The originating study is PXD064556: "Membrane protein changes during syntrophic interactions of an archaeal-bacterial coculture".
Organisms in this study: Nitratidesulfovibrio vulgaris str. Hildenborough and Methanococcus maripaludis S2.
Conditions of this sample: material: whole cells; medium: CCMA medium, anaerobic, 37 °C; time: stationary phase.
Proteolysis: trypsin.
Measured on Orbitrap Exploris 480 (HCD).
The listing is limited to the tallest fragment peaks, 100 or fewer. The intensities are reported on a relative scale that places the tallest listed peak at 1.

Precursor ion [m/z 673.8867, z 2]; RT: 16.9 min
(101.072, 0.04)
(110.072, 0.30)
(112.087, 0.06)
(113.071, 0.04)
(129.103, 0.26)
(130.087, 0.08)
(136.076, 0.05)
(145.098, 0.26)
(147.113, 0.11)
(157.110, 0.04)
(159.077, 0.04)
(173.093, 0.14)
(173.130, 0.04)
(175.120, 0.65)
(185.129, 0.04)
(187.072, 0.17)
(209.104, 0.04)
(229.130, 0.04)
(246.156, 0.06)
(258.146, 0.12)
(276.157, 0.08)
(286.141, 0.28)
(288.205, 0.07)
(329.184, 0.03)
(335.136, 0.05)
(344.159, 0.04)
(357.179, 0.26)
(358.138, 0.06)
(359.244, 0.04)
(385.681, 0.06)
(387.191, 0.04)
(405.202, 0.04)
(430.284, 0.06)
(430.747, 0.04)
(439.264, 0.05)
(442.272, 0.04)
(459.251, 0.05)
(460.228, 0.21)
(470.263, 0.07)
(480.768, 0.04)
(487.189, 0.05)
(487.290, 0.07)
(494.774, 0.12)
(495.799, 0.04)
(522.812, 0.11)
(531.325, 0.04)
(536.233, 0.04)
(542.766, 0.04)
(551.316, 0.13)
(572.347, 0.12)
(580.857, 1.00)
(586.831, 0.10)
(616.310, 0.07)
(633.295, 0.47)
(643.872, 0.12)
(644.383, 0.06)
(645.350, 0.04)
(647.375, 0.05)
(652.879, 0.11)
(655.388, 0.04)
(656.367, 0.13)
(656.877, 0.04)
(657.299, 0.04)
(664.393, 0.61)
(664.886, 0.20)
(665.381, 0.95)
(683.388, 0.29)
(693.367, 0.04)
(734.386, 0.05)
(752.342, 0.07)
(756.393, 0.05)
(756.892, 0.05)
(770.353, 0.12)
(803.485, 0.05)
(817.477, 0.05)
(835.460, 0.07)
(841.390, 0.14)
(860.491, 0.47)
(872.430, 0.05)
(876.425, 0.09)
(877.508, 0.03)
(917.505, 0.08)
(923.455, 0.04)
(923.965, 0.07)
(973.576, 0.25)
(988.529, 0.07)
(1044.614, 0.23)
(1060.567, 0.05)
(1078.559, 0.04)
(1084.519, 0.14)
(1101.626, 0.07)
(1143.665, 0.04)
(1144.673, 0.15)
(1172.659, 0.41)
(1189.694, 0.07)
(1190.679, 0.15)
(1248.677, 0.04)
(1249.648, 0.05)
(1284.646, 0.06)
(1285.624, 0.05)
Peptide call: GEVALGRPHALAR, 0.99
Modifications: none; Matched intensity: 63%; Cleavages seen: 9 of 12; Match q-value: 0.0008; Source protein: Phosphomethylpyrimidine synthase (thiC, Q72C73); Position in protein: 358-370; Species: Nitratidesulfovibrio vulgaris; Precursor neutral mass: 1345.759 Da; Specificity: one end was not made by the enzyme
Fragment matches:
175.120	y1
246.156	y2
359.244	y3
430.284	y4
664.393	y6
877.508	y8
439.264	y8++
495.799	y9++
531.325	y10++
580.857	y11++
187.072	b2
286.141	b3
357.179	b4
470.263	b5
683.388	b7
917.505	b9
459.251	b9++
988.529	b10
494.774	b10++
1101.626	b11
551.316	b11++
1172.659	b12
586.831	b12++
157.110	y1-H2O
229.130	y2-NH3
647.375	y6-NH3
860.491	y8-NH3
430.747	y8-NH3++
973.576	y9-NH3
487.290	y9-NH3++
1044.614	y10-NH3
522.812	y10-NH3++
1143.665	y11-NH3
572.347	y11-NH3++
159.077	a2
258.146	a3
329.184	a4
442.272	a5
655.388	a7
664.886	precursor-H2O++
665.381	precursor-NH3++
185.129	int(AL)
209.104	int(HA)
110.072	Imm-H
112.087	Imm-R-NH3